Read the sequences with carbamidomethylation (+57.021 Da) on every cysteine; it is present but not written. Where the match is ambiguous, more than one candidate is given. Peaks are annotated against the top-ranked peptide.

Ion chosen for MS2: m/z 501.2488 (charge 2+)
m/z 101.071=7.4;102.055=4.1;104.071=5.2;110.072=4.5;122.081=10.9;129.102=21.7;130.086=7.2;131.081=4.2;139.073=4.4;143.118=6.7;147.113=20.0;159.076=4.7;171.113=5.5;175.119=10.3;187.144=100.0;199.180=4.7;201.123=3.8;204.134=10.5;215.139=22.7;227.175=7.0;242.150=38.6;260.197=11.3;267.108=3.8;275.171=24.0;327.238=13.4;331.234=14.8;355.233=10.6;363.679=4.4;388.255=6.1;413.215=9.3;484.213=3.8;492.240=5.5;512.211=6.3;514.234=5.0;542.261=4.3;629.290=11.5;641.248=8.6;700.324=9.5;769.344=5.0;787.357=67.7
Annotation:
147.113: y1 +K
413.215: y3 +HE
542.261: y4 +E
629.290: y5 +S
700.324: y6 +A
787.357: y7 +S
215.139: b2 +TL
363.679: b7 2+
129.102: y1-H2O
130.086: y1-NH3
769.344: y7-H2O
187.144: a2
492.240: parent-H2O 2+
131.081: internal SA-CO
159.076: internal SA
201.123: internal LS
267.108: internal EH
102.055: immonium E
110.072: immonium H
Best match: TLSASEHEK
Chance of being right: 0.99
Other candidates: none close
Mods: none; Molecular formula: C41H68N12O17; Explained intensity: 59%; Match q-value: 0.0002; Order not shown by the fragments: T1-L2

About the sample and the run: Source species: Marchantia polymorpha. The sample: run type: fraction series; material: thallus with rhizoids; pooled conditions: Tak-1, Tak-2, Mpfer-1, Mpmri-1; extract: strong cation exchange fractionation; fraction: SCX fraction 6. Proteins were cut into peptides with trypsin. The peptide ions were fragmented by HCD; the mass spectrometer was Q Exactive Plus.